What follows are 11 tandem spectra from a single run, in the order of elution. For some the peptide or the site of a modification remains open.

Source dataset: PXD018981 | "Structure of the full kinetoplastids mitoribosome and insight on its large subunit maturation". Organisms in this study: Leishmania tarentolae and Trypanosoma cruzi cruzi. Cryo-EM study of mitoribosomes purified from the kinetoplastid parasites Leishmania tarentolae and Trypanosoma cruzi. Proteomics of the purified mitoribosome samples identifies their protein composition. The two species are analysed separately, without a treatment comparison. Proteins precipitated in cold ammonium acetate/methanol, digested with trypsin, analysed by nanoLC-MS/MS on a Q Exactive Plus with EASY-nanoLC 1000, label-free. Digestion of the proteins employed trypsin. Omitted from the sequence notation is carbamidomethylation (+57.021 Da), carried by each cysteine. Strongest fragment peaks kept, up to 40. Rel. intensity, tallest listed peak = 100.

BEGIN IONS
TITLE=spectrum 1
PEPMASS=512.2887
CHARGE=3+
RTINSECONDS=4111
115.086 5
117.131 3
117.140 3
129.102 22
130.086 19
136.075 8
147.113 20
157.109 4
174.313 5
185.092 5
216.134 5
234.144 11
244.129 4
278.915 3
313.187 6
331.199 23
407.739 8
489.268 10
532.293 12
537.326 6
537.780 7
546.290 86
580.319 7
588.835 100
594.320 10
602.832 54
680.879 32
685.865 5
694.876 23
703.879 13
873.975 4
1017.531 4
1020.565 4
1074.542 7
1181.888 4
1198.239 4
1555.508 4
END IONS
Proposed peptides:
1) RQLRPYYNLPSK 0.99
Formula: C70H111N21O18 | Theoretical neutral mass: 1533.8416 Da | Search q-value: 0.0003 | Precursor neutral mass: 1533.844 Da
Fragment assignments: 147.113 y1, 234.144 y2, 331.199 y3, 407.739 b6++, 489.268 b7++, 546.290 b8++, 602.832 b9++, 694.876 b11++, 129.102 y1-H2O, 130.086 y1-NH3, 216.134 y2-H2O, 313.187 y3-H2O, 680.879 y11-H2O++, 537.326 b4-NH3, 1074.542 b8-NH3, 537.780 b8-NH3++, 594.320 b9-NH3++, 685.865 b11-H2O++, 185.092 internal PS, 136.075 imm(Y)

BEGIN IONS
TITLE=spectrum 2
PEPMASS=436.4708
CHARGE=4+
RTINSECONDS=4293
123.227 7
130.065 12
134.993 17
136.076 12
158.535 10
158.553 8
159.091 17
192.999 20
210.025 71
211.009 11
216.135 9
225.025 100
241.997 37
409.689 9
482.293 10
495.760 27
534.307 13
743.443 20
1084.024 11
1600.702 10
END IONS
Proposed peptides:
1) SKTYSWANRDPVYR 0.90
Formula: C78H115N23O23 | Theoretical neutral mass: 1741.8536 Da | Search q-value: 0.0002 | Precursor neutral mass: 1741.854 Da
Fragment assignments: 534.307 y4, 495.760 y8++, 216.135 b2, 159.091 b3++, 136.076 imm(Y)

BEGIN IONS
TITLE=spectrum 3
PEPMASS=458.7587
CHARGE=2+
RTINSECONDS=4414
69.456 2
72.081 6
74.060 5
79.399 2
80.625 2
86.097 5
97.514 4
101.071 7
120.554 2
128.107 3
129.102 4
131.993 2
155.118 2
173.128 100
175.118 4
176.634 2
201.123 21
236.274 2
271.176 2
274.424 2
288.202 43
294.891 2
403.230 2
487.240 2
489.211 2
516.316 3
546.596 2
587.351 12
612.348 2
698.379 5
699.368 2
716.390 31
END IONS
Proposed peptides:
1) TVEALDLR 0.99
Formula: C39H69N11O14 | Theoretical neutral mass: 915.5025 Da | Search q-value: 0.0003 | Precursor neutral mass: 915.503 Da
Fragment assignments: 175.118 y1, 288.202 y2, 403.230 y3, 516.316 y4, 587.351 y5, 716.390 y6, 201.123 b2, 271.176 y2-NH3, 698.379 y6-H2O, 699.368 y6-NH3, 74.060 a1, 173.128 a2, 72.081 imm(V), 86.097 imm(L/I)

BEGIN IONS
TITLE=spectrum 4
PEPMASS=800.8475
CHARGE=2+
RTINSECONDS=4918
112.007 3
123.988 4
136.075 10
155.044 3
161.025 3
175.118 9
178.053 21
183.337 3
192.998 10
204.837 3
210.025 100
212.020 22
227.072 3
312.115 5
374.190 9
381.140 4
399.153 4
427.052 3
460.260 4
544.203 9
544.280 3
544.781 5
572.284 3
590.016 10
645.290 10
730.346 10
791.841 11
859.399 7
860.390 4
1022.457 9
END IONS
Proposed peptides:
1) (-17.03)-QAESYYESAERER 0.90
Formula: C67H97N19O27 | Theoretical neutral mass: 1599.6801 Da | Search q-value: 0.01 | Precursor neutral mass: 1599.680 Da
Fragment assignments: 175.118 y1, 460.260 y3, 374.190 y6++, 645.290 y10++, 312.115 b3, 399.153 b4, 572.284 y4-NH3, 730.346 y6-NH3, 1022.457 y8-NH3, 381.140 b4-H2O, 544.203 b5-H2O, 791.841 precursor-H2O++, 136.075 imm(Y)

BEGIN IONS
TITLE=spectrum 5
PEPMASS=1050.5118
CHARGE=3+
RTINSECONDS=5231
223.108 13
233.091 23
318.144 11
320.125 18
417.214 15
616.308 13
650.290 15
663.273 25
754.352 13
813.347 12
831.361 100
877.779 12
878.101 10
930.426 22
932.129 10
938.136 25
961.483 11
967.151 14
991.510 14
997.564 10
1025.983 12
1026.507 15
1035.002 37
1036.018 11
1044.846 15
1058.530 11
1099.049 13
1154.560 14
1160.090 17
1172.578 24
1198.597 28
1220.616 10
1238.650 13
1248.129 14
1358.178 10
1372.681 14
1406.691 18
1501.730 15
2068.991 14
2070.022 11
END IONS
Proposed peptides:
1) YSSPGYVAQKPDGAGGIETVNKVPAHTNEY 0.90
Formula: C139H209N37O47 | Theoretical neutral mass: 3148.5102 Da | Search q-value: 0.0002 | From protein: Mitochondrial ATP synthase epsilon chain (C3747_73g165c, A0A2V2VNV8) | Protein positions: 46-75 | Precursor neutral mass: 3148.514 Da
Fragment assignments: 663.273 y5, 831.361 y7, 930.426 y8, 1058.530 y9, 1172.578 y10, 1372.681 y12, 1501.730 y13, 2068.991 y20, 1035.002 y20++, 1099.049 y21++, 1198.597 y23++, 1248.129 y24++, 1358.178 y26++, 1406.691 y27++, 938.136 y27+++, 967.151 y28+++, 754.352 b7, 1160.090 b23++, 813.347 y7-H2O, 1154.560 y10-H2O, 1025.983 y20-H2O++, 233.091 b2-H2O, 320.125 b3-H2O, 223.108 a2, 1044.846 precursor-NH3+++, 318.144 internal PGY, 417.214 internal PGYV, 616.308 internal PGYVAQ, 650.290 internal PAHTNE

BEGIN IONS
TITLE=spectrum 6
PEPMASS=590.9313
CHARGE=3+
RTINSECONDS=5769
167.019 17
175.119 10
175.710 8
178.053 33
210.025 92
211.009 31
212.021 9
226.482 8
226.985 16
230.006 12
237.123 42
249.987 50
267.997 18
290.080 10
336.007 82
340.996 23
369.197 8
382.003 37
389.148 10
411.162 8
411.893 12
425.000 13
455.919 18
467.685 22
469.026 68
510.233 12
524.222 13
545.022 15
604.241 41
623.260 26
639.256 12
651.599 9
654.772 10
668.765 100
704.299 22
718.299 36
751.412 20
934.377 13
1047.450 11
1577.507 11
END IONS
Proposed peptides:
1) SAHDAEEGHICEVVFA 0.90
Formula: C75H111N21O27S | Theoretical neutral mass: 1769.7679 Da | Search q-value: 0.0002 | Precursor neutral mass: 1769.772 Da
Fragment assignments: 237.123 y2, 411.162 b4, 934.377 b9, 467.685 b9++, 1047.450 b10, 524.222 b10++, 604.241 b11++, 668.765 b12++, 718.299 b13++, 389.148 internal CEV

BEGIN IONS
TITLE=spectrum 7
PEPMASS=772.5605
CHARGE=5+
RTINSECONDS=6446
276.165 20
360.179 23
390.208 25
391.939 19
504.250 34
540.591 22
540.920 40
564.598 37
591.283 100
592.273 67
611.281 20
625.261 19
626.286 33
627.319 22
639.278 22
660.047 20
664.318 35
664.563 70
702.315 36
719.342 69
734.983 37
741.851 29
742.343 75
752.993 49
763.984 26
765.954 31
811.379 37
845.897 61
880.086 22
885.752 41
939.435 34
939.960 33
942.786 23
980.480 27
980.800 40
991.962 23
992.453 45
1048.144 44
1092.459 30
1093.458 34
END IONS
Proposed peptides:
1) KVDHFHANNQYQHAWPLLSHDDLGNSDQSNNTR 0.90
Formula: C165H240N54O55 | Theoretical neutral mass: 3857.7643 Da | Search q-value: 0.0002 | Precursor neutral mass: 3857.766 Da
Fragment assignments: 276.165 y2, 390.208 y3, 504.250 y4, 591.283 y5, 719.342 y6, 360.179 y6++, 1092.459 y10, 991.962 y18++, 627.319 b5, 741.851 b12++, 540.591 b13+++, 845.897 b14++, 626.286 b15+++, 702.315 y6-NH3, 540.920 b13+++ M+1, 1093.458 y10 M+1

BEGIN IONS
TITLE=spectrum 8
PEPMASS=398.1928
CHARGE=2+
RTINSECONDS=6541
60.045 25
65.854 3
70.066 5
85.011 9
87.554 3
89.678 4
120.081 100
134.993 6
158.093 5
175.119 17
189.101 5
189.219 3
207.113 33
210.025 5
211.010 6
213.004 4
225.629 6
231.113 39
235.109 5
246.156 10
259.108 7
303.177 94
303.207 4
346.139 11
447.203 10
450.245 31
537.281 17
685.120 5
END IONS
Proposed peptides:
1) (-17.03)-QFSFGAR 0.99
Formula: C37H50N10O10 | Theoretical neutral mass: 794.3711 Da | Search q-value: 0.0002 | Precursor neutral mass: 794.371 Da
Fragment assignments: 175.119 y1, 246.156 y2, 303.177 y3, 450.245 y4, 225.629 y4++, 537.281 y5, 259.108 b2, 346.139 b3, 158.093 y1-NH3, 231.113 a2, 207.113 internal FS-CO, 235.109 internal FS, 60.045 imm(S), 120.081 imm(F)

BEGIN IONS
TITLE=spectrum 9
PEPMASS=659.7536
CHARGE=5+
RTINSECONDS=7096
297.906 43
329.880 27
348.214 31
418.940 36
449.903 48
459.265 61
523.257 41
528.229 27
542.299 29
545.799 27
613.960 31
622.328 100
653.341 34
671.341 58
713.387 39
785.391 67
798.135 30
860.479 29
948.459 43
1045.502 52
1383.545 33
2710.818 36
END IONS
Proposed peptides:
1) RAEGGVTPILGGPLAKPQHAADIPYYYGNIR 0.60
Precursor neutral mass: 3293.732 Da
Fragment assignments: 459.265 y4, 622.328 y5, 785.391 y6, 948.459 y7, 1045.502 y8, 523.257 y8++, 671.341 b7, 545.799 b12-H2O++

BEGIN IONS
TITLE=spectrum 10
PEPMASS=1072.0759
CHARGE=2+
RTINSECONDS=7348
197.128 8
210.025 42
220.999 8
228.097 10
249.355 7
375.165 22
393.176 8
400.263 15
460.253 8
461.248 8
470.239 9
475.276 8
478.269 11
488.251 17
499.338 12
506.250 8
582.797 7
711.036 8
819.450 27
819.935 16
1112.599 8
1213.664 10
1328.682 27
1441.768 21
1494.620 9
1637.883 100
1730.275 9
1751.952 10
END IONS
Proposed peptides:
1) GTSFLPVIDTAENEAVVPRK 0.90
Formula: C95H155N25O31 | Theoretical neutral mass: 2142.1321 Da | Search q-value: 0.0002 | From protein: Transketolase-like pyrimidine-binding domain-containing protein (ECC02_003655, A0A7J6YAD1) | Protein positions: 858-877 | Precursor neutral mass: 2142.137 Da
Fragment assignments: 400.263 y3, 499.338 y4, 1112.599 y10, 1213.664 y11, 1328.682 y12, 1441.768 y13, 1637.883 y15, 819.450 y15++, 393.176 b4, 228.097 b3-H2O, 375.165 b4-H2O, 488.251 b5-H2O, 197.128 internal PV

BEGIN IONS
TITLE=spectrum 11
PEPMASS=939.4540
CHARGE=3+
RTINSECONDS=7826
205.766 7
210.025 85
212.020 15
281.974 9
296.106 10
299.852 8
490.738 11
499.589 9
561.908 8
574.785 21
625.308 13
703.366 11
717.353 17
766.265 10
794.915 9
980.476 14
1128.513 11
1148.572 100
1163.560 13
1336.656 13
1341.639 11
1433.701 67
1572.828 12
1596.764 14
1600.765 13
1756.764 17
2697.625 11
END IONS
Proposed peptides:
1) IQKYNWQVCYPSTPANYFHMLR 0.90
Formula: C130H186N34O33S2 | Theoretical neutral mass: 2815.3363 Da | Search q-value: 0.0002 | Precursor neutral mass: 2815.340 Da
Fragment assignments: 703.366 y5, 980.476 y7, 490.738 y7++, 1148.572 y9, 574.785 y9++, 625.308 y10++, 1336.656 y11, 1433.701 y12, 717.353 y12++, 1596.764 y13, 1756.764 y14